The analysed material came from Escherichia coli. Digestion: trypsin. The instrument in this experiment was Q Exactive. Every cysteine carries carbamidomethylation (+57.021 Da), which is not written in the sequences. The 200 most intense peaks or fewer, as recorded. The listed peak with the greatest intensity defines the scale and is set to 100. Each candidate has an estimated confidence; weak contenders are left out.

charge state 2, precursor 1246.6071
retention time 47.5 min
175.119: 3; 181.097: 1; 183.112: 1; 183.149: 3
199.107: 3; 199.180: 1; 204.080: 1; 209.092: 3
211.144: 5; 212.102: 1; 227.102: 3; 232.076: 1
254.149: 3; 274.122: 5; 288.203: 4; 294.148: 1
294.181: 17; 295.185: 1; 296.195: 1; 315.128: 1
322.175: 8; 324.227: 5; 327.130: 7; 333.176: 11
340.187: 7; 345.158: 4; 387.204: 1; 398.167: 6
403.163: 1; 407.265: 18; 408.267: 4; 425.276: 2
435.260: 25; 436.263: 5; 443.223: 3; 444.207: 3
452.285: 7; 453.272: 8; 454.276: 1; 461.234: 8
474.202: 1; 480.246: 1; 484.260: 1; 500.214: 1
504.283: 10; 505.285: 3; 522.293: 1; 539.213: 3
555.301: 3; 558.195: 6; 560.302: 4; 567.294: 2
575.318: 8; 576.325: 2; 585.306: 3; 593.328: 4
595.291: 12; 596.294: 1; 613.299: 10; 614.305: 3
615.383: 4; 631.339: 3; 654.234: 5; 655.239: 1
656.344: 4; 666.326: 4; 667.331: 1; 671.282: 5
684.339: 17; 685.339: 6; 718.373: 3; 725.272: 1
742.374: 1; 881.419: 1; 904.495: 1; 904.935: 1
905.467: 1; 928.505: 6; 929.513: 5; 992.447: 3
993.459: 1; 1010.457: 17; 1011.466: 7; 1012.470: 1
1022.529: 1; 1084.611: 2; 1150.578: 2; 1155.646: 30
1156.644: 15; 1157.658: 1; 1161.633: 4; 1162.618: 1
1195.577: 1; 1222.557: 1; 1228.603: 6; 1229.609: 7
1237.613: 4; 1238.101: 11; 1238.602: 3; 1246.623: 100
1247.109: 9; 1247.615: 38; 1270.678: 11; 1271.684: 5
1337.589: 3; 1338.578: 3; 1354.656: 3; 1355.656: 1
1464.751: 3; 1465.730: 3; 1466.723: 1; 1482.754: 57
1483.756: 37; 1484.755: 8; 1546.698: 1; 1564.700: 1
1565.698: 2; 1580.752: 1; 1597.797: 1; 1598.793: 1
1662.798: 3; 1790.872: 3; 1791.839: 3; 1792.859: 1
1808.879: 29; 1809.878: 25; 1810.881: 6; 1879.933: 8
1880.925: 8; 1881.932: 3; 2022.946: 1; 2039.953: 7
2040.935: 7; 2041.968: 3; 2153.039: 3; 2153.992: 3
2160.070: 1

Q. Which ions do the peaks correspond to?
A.
- 183.15: PI-CO internal
- 199.11: a2
- 204.08: CA-CO internal
- 209.09: b2-H2O
- 211.14: PI internal
- 212.10: PN internal
- 227.10: b2
- 232.08: CA internal
- 274.12: LC internal
- 315.13: QGE internal
- 322.18: b3-H2O
- 324.23: PIL internal
- 327.13: PND internal
- 333.18: y3
- 340.19: b3
- 345.16: LCA internal
- 387.20: ILC internal
- 398.17: APND internal
- 425.28: a4
- 435.26: b4-H2O
- 436.26: b4-H2O M+1
- 443.22: y4-H2O
- 444.21: y4-NH3
- 453.27: b4
- 454.28: RPLS internal
- 461.23: y4
- 484.26: PILC internal
- 539.21: PNDPD internal
- 560.30: y5
- 585.31: a5
- 595.29: b5-H2O
- 596.29: b5-H2O M+1
- 613.30: b5
- 614.31: b5 M+1
- 631.34: y6
- 654.23: PNDPDD internal
- 655.24: PNDPDD internal M+1
- 656.34: a6
- 666.33: b6-H2O
- 667.33: b6-H2O M+1
- 684.34: b6
- 685.34: b6 M+1
- 718.37: y7
- 904.94: y17++
- 928.51: y9
- 929.51: y9 M+1
- 992.45: b9-H2O
- 993.46: b9-H2O M+1
- 1010.46: b9
- 1011.47: b9 M+1
- 1012.47: b9 M+2
- 1084.61: y10
- 1155.65: y11
- 1156.64: y11 M+1
- 1222.56: b11
- 1237.61: parent-H2O++
- 1238.10: parent-NH3++
- 1238.60: parent-NH3++ M+1
- 1270.68: y12
- 1271.68: y12 M+1
- 1337.59: b12
- 1464.75: y14-H2O
- 1465.73: y14-NH3
- 1466.72: y14-NH3 M+1
- 1482.75: y14
- 1483.76: y14 M+1
- 1484.76: y14 M+2
- 1546.70: b14-H2O
- 1564.70: b14
- 1580.75: y15-NH3
- 1597.80: y15
- 1598.79: y15 M+1
- 1790.87: y17-H2O
- 1791.84: y17-NH3
- 1808.88: y17
- 1809.88: y17 M+1
- 1810.88: y17 M+2
- 1879.93: y18
- 1880.93: y18 M+1
- 1881.93: y18 M+2
- 2022.95: y19-NH3
- 2039.95: y19
- 2153.04: y20
- 2160.07: b20

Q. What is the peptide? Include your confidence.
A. EPILCAPNDPDDARPLSAVQGEK - firm

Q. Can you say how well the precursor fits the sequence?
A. With a calculated m/z of 1246.6079, the error comes to -0.7 ppm.

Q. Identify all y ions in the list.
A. y3, y4, y5, y6, y7, y9, y10, y11, y12, y14, y15, y17, y18, y19 and y20.

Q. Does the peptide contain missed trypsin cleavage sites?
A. None present.

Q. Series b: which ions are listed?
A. b2, b3, b4, b5, b6, b9, b11, b12, b14 and b20.